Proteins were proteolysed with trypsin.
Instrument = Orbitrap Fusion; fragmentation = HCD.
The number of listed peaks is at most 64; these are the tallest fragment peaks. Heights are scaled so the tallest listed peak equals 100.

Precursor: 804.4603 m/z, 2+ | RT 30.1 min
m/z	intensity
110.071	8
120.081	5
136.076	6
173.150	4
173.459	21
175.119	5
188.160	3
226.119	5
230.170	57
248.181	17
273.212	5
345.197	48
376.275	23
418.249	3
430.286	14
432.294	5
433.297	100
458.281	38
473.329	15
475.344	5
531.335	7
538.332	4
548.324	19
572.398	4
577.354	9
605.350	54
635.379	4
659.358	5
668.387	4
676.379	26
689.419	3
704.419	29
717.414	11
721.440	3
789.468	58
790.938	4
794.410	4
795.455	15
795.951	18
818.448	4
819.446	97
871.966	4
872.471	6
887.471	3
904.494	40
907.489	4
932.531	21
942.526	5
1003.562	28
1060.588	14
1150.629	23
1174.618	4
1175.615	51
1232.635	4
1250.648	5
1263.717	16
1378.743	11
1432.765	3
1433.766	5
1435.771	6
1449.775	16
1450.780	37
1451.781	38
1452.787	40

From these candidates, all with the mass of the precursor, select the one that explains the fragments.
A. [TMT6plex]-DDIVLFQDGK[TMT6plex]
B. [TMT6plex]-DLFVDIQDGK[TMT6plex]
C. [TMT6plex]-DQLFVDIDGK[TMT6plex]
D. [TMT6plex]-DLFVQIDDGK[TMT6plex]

Option B, [TMT6plex]-DLFVDIQDGK[TMT6plex].

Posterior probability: 99%
Annotation: 376.275 (y1) | 433.297 (y2) | 548.324 (y3) | 676.379 (y4) | 789.468 (y5) | 904.494 (y6) | 1003.562 (y7) | 1150.629 (y8) | 1263.717 (y9) | 345.197 (b1) | 458.281 (b2) | 605.350 (b3) | 704.419 (b4) | 819.446 (b5) | 932.531 (b6) | 1060.588 (b7) | 1175.615 (b8) | 1232.635 (b9) | 659.358 (y4-NH3) | 887.471 (y6-NH3) | 430.286 (a2) | 577.354 (a3) | 795.455 (parent-H2O^2) | 795.951 (parent-NH3^2) | 120.081 (immonium F) | 230.170 (tag ion)